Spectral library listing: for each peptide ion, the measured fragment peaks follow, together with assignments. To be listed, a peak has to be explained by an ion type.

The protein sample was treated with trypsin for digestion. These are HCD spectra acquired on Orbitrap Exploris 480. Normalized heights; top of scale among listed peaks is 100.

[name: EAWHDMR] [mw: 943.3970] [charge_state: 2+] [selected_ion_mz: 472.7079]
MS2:
102.056 = 11 a(1)
110.072 = 44 imm H
159.092 = 100 imm W
173.092 = 26 a(2)
175.120 = 32 y(1)
183.078 = 10 b(2)-H2O
253.096 = 11 internal-HD
279.628 = 62 y(4)²⁺
306.161 = 100 y(2)
324.147 = 10 internal-WH
364.155 = 28 y(5)-NH3²⁺
372.667 = 42 y(5)²⁺
408.189 = 22 y(6)²⁺
421.188 = 52 y(3)
463.700 = 67 p-H2O²⁺
558.248 = 90 y(4)
621.244 = 26 b(5)-H2O
744.327 = 47 y(5)
Assignment confidence: 99%